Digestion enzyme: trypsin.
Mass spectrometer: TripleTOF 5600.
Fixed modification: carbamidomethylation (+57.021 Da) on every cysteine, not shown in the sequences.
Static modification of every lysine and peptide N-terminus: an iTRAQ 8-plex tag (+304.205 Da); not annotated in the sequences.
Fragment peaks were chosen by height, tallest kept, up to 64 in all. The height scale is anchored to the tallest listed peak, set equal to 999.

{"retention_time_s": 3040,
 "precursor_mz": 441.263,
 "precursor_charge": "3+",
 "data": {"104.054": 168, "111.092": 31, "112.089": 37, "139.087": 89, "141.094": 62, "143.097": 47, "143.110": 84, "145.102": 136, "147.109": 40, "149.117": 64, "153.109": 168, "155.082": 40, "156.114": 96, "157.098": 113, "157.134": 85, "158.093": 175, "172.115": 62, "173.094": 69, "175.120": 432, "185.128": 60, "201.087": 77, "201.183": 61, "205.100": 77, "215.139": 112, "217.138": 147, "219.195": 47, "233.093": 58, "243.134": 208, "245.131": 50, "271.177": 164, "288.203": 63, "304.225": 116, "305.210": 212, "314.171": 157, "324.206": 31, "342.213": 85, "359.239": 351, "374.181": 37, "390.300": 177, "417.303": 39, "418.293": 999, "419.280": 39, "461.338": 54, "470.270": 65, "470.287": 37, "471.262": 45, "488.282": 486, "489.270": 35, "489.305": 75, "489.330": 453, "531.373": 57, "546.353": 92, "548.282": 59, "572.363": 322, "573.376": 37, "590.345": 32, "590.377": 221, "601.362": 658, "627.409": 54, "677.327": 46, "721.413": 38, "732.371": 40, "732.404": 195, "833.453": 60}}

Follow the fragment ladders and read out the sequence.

The precursor's neutral mass is 1320.767 Da, given m/z 441.263 and charge 3+.

y series, C-terminal residue first, counted from water plus a proton (19.018):
y1 175.120: +156.102 = R
y2 288.203: +113.083 = L/I
y3 359.239: +71.036 = A
y4 488.282: +129.043 = E
y5 601.362: +113.080 = L/I
y6 732.404: +131.042 = M
y7 833.453: +101.049 = T
Difference between MH+ and the last y ion: 488.32 = possibly A + L/I, after taking off the terminal +304.21 (order not shown)

b series read N-terminus first; origin at a proton (1.007):
b1 418.293: +417.286 = L/I with the terminal +304.21
b2 489.330: +71.037 = A
b3 590.377: +101.047 = T
b4 721.413: +131.036 = M

Peptide match LATMLEALR; calc. mass 1320.774 Da. The steps do not tell L from I, so the letters chosen there are not shown by the ladders.

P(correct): 99%
Labelled peaks: [(104.05, "M immonium"), (157.13, "int(AL-CO)"), (158.09, "y1-NH3"), (175.12, "y1"), (185.13, "int(AL)"), (201.09, "int(EA)"), (205.10, "int(TM-CO)"), (215.14, "int(LE-CO)"), (217.14, "int(ML-CO)"), (233.09, "int(TM)"), (243.13, "int(LE)"), (245.13, "int(ML)"), (271.18, "y2-NH3"), (288.20, "y2"), (305.21, "tag ion"), (314.17, "int(LEA)"), (342.21, "y3-NH3"), (359.24, "y3"), (390.30, "a1"), (418.29, "b1"), (461.34, "a2"), (470.27, "y4-H2O"), (471.26, "y4-NH3"), (488.28, "y4"), (489.33, "b2"), (572.36, "b3-H2O"), (590.38, "b3"), (601.36, "y5"), (721.41, "b4"), (732.40, "y6"), (833.45, "y7")]